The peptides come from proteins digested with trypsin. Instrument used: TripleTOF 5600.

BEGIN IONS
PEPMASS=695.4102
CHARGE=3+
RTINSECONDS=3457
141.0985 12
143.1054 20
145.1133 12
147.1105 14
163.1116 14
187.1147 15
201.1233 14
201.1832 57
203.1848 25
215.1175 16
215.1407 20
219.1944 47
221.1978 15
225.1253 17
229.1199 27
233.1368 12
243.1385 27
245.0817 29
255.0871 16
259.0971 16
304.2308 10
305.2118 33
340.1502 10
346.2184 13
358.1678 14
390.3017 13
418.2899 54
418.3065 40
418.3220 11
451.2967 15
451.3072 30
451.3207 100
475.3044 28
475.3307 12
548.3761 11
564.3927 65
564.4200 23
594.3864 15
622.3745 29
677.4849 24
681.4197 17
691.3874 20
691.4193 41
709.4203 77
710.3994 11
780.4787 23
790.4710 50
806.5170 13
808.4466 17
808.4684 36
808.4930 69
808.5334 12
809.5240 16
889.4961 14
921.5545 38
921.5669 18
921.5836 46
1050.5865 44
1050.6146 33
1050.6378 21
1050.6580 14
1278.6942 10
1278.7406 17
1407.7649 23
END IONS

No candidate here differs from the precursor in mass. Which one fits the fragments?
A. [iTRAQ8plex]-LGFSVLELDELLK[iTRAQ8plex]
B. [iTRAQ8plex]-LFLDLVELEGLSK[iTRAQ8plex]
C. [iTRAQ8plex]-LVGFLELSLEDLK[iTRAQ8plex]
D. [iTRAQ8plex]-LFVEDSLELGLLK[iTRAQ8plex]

A.

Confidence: high
Peak labels: {"451.3207": "y1", "564.3927": "y2", "677.4849": "y3", "806.5170": "y4", "921.5545": "y5", "418.2899": "b1", "622.3745": "b3", "709.4203": "b4", "808.4930": "b5", "921.5669": "b6", "1050.6146": "b7", "1278.7406": "b9", "1407.7649": "b10", "691.4193": "b4-18", "790.4710": "b5-18", "390.3017": "a1", "594.3864": "a3", "681.4197": "a4", "201.1233": "internal LD-28", "229.1199": "internal LD", "305.2118": "tag ion"}